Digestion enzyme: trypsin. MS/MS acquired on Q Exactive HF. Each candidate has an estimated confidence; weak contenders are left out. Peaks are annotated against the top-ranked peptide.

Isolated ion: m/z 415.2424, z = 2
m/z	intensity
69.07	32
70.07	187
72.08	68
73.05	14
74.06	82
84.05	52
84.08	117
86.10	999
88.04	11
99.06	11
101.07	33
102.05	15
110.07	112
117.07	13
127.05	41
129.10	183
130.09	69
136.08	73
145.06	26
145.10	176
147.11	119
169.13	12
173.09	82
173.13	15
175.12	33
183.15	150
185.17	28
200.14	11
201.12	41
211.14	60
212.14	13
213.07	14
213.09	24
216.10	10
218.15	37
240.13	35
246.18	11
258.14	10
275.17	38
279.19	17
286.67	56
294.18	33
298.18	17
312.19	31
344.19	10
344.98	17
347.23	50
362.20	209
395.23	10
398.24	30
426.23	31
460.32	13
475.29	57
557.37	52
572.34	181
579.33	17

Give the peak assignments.
147.11  y1
218.15  y2
275.17  y3
362.20  y4
475.29  y5
572.34  y6
286.67  y6²⁺
145.06  b2
258.14  b3
129.10  y1-H2O
130.09  y1-NH3
200.14  y2-H2O
201.12  y2-NH3
344.19  y4-H2O
173.09  y4-NH3²⁺
127.05  b2-H2O
240.13  b3-H2O
117.07  a2
183.15  IP-CO internal
211.14  IP internal
216.10  SGA internal
298.18  SIP internal
426.23  PISGA internal
70.07  immonium P
84.08  immonium K-NH3
86.10  immonium L/I

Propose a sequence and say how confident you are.
GSIPISGAK 0.99

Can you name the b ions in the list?
b2 and b3.